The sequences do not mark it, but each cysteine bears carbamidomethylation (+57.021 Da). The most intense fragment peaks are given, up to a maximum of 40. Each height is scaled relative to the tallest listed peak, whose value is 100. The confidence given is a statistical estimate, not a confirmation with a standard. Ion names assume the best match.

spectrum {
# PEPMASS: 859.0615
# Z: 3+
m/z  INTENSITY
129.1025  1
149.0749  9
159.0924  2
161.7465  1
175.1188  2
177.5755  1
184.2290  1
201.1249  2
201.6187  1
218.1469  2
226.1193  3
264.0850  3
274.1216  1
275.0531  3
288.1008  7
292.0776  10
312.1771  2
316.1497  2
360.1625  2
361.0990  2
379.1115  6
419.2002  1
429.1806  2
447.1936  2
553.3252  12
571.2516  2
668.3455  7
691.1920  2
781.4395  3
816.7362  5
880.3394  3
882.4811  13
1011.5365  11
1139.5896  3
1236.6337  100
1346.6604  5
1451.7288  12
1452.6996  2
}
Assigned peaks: 175.1188 -> y1+, 312.1771 -> y2+, 553.3252 -> y4+, 668.3455 -> y5+, 781.4395 -> y6+, 882.4811 -> y7+, 1011.5365 -> y8+, 1139.5896 -> y9+, 1236.6337 -> y10+, 1451.7288 -> y12+, 292.0776 -> b2+, 379.1115 -> b3+, 880.3394 -> b7+, 1346.6604 -> y11-H2O+, 361.0990 -> b3-H2O+, 264.0850 -> a2+, 201.1249 -> internal SL, 226.1193 -> internal QP, 274.1216 -> internal SW, 316.1497 -> internal SLD, 360.1625 -> internal LDM, 447.1936 -> internal SLDM, 159.0924 -> imm. W
Candidate: MCSWSLDMLSQPQETLDLQHR, probability 99%
Modifications: only the fixed ones
Formula: C108H171N31O36S3
Monoisotopic mass: 2574.1665 Da
Precursor error: -1.5 ppm
Share of listed intensity explained: 83%
Bond coverage: 13 of 20
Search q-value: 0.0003

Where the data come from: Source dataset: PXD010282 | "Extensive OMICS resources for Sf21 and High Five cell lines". Organisms in this study: Spodoptera frugiperda and Trichoplusia ni. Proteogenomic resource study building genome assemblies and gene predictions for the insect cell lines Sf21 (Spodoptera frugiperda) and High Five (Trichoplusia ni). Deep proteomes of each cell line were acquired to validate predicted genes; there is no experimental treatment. Experimental condition: strain: High Five; material: cells; extract: tryptic peptides, high pH reversed-phase prefractionated; method: MaxQuant Andromeda peak list, HCD FTMS. Digestion enzyme: trypsin. Peaks come from MaxQuant's processed lists, in which most multiply charged fragments are given as 1+.